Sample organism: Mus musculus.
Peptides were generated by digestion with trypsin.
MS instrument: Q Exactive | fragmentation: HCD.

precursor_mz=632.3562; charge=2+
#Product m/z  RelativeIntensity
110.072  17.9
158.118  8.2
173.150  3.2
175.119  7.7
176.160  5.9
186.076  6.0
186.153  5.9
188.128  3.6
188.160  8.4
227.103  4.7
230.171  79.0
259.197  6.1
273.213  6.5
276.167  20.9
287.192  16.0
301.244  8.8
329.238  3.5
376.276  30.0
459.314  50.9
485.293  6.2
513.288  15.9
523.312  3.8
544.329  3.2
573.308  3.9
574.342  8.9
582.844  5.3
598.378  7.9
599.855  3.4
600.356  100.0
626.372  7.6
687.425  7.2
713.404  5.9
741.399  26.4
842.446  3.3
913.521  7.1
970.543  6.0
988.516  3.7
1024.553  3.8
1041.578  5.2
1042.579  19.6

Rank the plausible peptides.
{"[+229.1629]-GPEIDM[+15.9949]K[+229.1629]": "98%"}

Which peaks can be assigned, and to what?
376.28 = y1; 523.31 = y2; 287.19 = b1; 513.29 = b3; 626.37 = b4; 741.40 = b5; 459.31 = y2-CH4SO; 574.34 = y3-CH4SO; 687.43 = y4-CH4SO; 913.52 = y6-CH4SO; 259.20 = a1; 485.29 = a3; 598.38 = a4; 713.40 = a5; 600.36 = prec-CH4SO++; 230.17 = intact tag

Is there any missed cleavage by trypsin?
There are none.

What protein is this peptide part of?
AHNAK nucleoprotein (Ahnak, E9Q616), residues 4658 to 4664.

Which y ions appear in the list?
y1 and y2.